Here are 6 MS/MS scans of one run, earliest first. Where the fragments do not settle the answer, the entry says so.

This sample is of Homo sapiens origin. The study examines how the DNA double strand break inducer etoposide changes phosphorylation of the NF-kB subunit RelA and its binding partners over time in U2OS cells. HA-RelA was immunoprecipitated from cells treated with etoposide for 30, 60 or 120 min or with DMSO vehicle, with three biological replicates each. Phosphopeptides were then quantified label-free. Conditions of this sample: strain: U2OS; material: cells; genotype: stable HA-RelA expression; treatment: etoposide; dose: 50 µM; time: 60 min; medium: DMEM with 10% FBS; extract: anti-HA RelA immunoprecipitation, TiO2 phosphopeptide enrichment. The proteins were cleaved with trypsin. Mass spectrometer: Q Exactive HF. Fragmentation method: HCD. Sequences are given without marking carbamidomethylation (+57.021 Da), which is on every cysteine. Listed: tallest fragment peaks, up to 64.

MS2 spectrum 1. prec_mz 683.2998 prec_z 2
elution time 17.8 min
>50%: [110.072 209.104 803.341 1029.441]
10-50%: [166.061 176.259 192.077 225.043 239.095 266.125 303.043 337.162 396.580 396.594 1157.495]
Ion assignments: 803.341 (y7); 1029.441 (y9); 1157.495 (y11); 209.104 (b2); 266.125 (b3); 337.162 (b4); 110.072 (imm. H)
Top candidate: AHGAPEPEGEDEK
Assignment confidence: 90%

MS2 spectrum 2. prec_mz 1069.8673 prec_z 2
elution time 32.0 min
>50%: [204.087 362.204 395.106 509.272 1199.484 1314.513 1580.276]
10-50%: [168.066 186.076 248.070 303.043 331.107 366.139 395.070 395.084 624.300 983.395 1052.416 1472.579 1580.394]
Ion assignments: 362.204 (y3); 509.272 (y4); 624.300 (y5); 983.395 (y8); 248.070 (b2); 395.106 (b3); 1052.416 (y9-98); 1199.484 (y10-98); 1314.513 (y11-98); 1472.579 (y13-98); 331.107 (b3-64)
Top candidate: CSM(ox)SSSADFS(ph)DEDDFSQK
Assignment confidence: 99%

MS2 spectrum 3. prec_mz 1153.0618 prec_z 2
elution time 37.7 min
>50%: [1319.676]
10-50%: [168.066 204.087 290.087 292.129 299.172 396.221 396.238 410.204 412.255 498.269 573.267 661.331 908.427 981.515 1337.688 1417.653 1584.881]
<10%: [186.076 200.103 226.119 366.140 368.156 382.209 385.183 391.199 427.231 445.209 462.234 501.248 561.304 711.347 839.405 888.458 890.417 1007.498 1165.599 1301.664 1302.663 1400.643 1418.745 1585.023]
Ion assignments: 412.255 (y4); 1417.653 (y13); 200.103 (b2); 385.183 (b4); 498.269 (b5); 661.331 (b6); 888.458 (b8); 981.515 (y9-98); 1165.599 (y11-98); 1319.676 (y13-98); 1418.745 (y14-98); 368.156 (b4-17); 226.119 (PQ internal); 292.129 (YQ internal); 299.172 (QGL internal); 382.209 (QVPG internal); 391.199 (YQV internal); 410.204 (PSPQ internal); 427.231 (QQGL internal); 462.234 (QGLY internal); 501.248 (PQFQ internal)
Top candidate: AQQGLYQVPGPSPQFQS(ph)PPAK
Assignment confidence: 90%

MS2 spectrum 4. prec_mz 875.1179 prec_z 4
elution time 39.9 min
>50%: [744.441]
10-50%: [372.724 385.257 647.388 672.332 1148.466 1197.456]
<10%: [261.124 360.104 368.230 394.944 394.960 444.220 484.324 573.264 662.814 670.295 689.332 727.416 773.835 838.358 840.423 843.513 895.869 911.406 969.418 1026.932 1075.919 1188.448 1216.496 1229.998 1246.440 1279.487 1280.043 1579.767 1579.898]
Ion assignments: 385.257 (y3); 484.324 (y4); 647.388 (y5); 744.441 (y6); 372.724 (y6^2); 843.513 (y7); 444.220 (b4); 573.264 (b5); 672.332 (b6); 840.423 (b8); 1246.440 (b22^2); 368.230 (y3-17); 727.416 (y6-17); 773.835 (b15-98^2); 838.358 (b16-98^2); 895.869 (b17-98^2); 1197.456 (b22-98^2); 261.124 (PY internal); 360.104 (DED internal)
Top candidate: ARTDEVPAGGS(ph)RS(ph)EAEDEDDEDYVPYVPLR
Assignment confidence: 90%

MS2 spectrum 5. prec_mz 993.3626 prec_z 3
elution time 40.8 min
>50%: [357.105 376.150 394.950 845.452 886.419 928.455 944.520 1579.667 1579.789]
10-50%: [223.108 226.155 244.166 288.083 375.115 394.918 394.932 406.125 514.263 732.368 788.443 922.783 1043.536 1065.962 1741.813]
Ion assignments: 244.166 (y2); 886.419 (y7); 288.083 (b3); 375.115 (b4); 226.155 (y2-18); 788.443 (y7-98); 357.105 (b4-18); 376.150 (YDP internal); 406.125 (EEM(ox) internal)
Top candidate: DGDSYDPYDFS(ph)DTEEEM(ox)PQVHT(ph)PK
Assignment confidence: 25%
Other candidates: DGDSYDPYDFSDT(ph)EEEM(ox)PQVHT(ph)PK (confidence 15%); DGDSYDPY(ph)DFSDTEEEM(ox)PQVHT(ph)PK (confidence 15%)
The fragments leave the site open.

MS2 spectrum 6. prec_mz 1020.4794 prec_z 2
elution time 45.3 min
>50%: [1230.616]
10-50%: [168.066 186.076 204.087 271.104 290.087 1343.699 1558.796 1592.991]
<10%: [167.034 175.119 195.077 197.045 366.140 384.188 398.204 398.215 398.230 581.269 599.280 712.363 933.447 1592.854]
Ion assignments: 175.119 (y1); 933.447 (y7); 1230.616 (y10); 1343.699 (y11); 1558.796 (y13); 271.104 (b3-98); 384.188 (b4-98); 599.280 (b6-98); 712.363 (b7-98)
Top candidate: S(ph)NSISQIPSLEEMQQLR
Assignment confidence: 50%
Other candidates: SNS(ph)ISQIPSLEEMQQLR (confidence 35%)
The fragments leave the site open.